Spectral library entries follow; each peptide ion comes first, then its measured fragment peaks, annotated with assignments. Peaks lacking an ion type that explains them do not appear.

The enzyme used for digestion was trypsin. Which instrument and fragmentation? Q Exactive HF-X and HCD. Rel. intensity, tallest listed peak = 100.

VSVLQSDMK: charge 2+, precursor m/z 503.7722
101.073	13	immonium Q
104.055	47	immonium M
129.104	88	y1-H2O
130.088	30	y1-NH3
147.115	66	y1
159.115	65	a2
169.100	17	b2-H2O
187.110	68	b2
268.169	51	b3-H2O
278.157	38	y2
286.181	12	b3
480.219	40	y4
591.255	21	y5-NH3
608.280	48	y5
721.364	100	y6
820.433	62	y7
842.425	12	b8-H2O
907.467	80	y8
Estimated confidence: 0.99

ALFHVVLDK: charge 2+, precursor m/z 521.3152
110.073	30	immonium H
120.082	80	immonium F
129.104	71	y1-H2O
130.088	37	y1-NH3
147.115	65	y1
157.136	100	a2
185.131	44	b2
262.141	27	y2
355.717	33	y6++
375.230	15	y3
384.207	18	internal FHV
429.253	48	y7++
469.264	19	b4
474.298	23	y4
568.330	25	b5
573.370	38	y5
667.403	19	b6
710.430	33	y6
857.501	37	y7
Estimated confidence: 0.99